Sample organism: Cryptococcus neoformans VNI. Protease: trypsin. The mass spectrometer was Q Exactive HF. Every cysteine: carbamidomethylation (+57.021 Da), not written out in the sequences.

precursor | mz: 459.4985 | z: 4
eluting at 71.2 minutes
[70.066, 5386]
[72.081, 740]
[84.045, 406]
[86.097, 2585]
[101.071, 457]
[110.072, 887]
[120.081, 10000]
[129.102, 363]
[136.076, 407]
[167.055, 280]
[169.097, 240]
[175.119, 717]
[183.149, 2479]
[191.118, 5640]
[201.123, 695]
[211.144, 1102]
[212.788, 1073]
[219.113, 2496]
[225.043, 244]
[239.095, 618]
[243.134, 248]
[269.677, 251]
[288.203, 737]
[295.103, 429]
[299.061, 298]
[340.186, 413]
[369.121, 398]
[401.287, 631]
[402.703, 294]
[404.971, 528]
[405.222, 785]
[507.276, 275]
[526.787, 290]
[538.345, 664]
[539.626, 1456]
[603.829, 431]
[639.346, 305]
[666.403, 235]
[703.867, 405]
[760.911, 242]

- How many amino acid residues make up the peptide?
  Residues: 15.

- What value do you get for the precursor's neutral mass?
  M = (m/z − 1.00728) × 4 = 1833.965 Da.

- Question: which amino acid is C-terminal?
  That is arginine (R).

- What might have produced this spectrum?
  FAPLEAHQQFQHILR
Assignment confidence: 99%

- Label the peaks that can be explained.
    70.066 imm P
  84.045 imm E-H2O
  86.097 imm L/I
  101.071 imm Q
  110.072 imm H
  120.081 imm F
  169.097 int. AP
  175.119 y(1)
  183.149 int. PL-CO
  191.118 a(2)
  211.144 int. PL
  219.113 b(2)
  243.134 int. LE
  269.677 y(4)^2
  288.203 y(2)
  340.186 int. PLE
  401.287 y(3)
  404.971 y(13)^4
  405.222 y(13)^4 M+1
  507.276 y(12)^3
  526.787 y(8)-NH3^2
  538.345 y(4)
  539.626 y(13)^3
  603.829 y(9)^2
  639.346 y(10)^2
  666.403 y(5)
  703.867 y(11)^2